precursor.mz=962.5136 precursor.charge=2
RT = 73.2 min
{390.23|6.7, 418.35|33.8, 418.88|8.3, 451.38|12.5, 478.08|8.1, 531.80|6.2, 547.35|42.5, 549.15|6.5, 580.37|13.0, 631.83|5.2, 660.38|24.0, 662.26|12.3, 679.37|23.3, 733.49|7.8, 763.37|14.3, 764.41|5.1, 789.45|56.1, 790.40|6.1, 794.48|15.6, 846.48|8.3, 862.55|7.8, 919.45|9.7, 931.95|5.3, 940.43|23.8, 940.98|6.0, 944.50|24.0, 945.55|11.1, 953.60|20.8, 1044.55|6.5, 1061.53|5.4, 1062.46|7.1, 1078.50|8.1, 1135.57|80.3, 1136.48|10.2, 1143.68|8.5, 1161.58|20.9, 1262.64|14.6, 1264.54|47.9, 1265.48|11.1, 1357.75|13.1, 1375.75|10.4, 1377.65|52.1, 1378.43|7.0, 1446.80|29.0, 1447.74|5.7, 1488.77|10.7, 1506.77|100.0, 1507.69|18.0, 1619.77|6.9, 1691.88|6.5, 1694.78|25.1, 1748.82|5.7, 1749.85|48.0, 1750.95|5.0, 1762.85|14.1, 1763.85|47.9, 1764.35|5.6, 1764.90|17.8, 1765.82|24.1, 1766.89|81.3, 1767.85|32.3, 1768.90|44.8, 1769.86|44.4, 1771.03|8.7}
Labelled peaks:
y4	478.08
y5 +A	549.15
y6 +L	662.26
y7 +T	763.37
y8 +V	862.55
y10 +DT	1078.50
y11 +G	1135.57
y12 +E	1264.54
y13 +I	1377.65
y14 +E	1506.77
b1 +(tmtpro)-I	418.35
b2 +E	547.35
b3 +I	660.38
b4 +E	789.45
b5 +G	846.48
b7 +DT	1062.46
b8 +V	1161.58
b9 +T	1262.64
b10 +L	1375.75
b11 +A	1446.80
b14 +STD	1749.85
y10-NH3	1061.53
y14-H2O	1488.77
b6-NH3	944.50
b7-H2O	1044.55
b8-H2O	1143.68
b10-H2O	1357.75
a1	390.23
p-H2O++	953.60
y7 13C	764.41
b4 13C	790.40
b6-NH3 13C	945.55
y11 13C	1136.48
y12 13C	1265.48
b11 13C	1447.74
y14 13C	1507.69
b14 13C	1750.95
What it could be:
  (tmtpro)-IEIEGDTVTLASTDR (99%)
PTMs: a TMTpro tag on the N-terminus | Monoisotopic mass: 1923.0121 Da | Mass error: +0.3 ppm | Matched intensity: 61% | Cleavages seen: 11 of 14 | Precursor neutral mass: 1923.013 Da | Order not shown by the fragments: D6-T7, S12-D14

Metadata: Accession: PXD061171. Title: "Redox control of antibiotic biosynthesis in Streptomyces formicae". This sample is of Streptomyces formicae origin. Recorded for this sample: material: whole-cell biomass; medium: SFM agar; time: 5 days growth. Protease used: trypsin. Fragmentation by CID; spectra measured on Orbitrap Eclipse. Expect fragment mass errors of up to 0.5 m/z.